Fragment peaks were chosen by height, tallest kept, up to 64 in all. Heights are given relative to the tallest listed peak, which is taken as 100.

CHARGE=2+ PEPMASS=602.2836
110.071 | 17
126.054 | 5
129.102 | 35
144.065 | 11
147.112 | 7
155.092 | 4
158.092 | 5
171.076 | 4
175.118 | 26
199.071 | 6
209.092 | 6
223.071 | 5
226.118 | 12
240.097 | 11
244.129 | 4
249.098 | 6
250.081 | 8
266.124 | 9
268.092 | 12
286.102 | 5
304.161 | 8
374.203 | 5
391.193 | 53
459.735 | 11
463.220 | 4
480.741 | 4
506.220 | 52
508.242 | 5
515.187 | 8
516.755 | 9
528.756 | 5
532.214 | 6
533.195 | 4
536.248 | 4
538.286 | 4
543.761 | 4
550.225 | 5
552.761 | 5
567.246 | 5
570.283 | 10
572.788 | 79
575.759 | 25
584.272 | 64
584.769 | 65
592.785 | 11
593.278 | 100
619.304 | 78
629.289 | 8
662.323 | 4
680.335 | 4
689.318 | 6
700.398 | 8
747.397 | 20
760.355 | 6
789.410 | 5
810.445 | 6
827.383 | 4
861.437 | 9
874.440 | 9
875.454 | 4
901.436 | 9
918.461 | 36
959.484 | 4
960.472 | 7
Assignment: (ac)-ENGNKLDSER
Certainty: 0.85
Chemical formula: C47H78N16O21
Monoisotopic mass: 1202.5527 Da
Mass error: -0.1 ppm
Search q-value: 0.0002
Identified fragments: a(1) at 144.07; y(1)-NH3 at 158.09; y(1) at 175.12; b(2)-H2O at 268.09; b(2) at 286.10; y(2) at 304.16; y(6)^2 at 374.20; y(3) at 391.19; y(8)^2 at 459.74; y(4) at 506.22; y(9)-NH3^2 at 508.24; y(9)^2 at 516.76; b(5)-H2O at 567.25; parent-H2O^2 at 593.28; y(5) at 619.30; b(6)-H2O at 680.34; y(6) at 747.40; y(7) at 861.44; y(8)-NH3 at 901.44; y(8) at 918.46

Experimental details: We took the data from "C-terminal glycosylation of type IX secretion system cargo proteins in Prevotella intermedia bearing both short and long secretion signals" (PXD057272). Sample source (organism): Prevotella intermedia ATCC 25611 = DSM 20706. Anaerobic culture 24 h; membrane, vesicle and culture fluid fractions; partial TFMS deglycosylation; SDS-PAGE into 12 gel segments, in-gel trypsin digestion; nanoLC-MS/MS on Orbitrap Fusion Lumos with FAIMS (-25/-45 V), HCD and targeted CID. The protease here was trypsin. The peptides were measured on Orbitrap Fusion Lumos.